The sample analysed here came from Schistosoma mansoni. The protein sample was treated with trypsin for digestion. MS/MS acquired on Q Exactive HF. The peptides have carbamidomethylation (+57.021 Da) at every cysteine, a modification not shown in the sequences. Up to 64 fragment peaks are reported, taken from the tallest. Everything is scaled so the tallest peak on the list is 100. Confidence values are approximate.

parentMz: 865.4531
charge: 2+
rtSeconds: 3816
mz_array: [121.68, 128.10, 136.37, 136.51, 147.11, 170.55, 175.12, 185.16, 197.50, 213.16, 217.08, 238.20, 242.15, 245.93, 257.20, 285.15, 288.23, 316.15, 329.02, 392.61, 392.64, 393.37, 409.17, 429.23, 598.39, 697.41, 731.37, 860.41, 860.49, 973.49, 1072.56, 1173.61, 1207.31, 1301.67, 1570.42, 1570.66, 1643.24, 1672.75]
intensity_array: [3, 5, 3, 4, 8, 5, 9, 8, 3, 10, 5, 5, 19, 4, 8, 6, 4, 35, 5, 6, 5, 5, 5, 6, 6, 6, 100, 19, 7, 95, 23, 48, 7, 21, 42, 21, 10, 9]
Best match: SDIIQTVLEPGSVSER (confidence 99%)
Modifications: none; Elemental formula: C73H124N20O28; Calculated mass: 1728.8894 Da; Error: +1.3 ppm; Share of listed intensity explained: 67%; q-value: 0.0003; Protein's organism: Schistosoma mansoni
Marked peaks: {"731.37": "y7", "973.49": "y9", "1173.61": "y11", "316.15": "b3", "1072.56": "y10", "1301.67": "y12", "860.41": "y8", "242.15": "internal IQ", "213.16": "internal VL", "175.12": "y1", "185.16": "internal VL-CO", "429.23": "b4", "217.08": "internal SE"}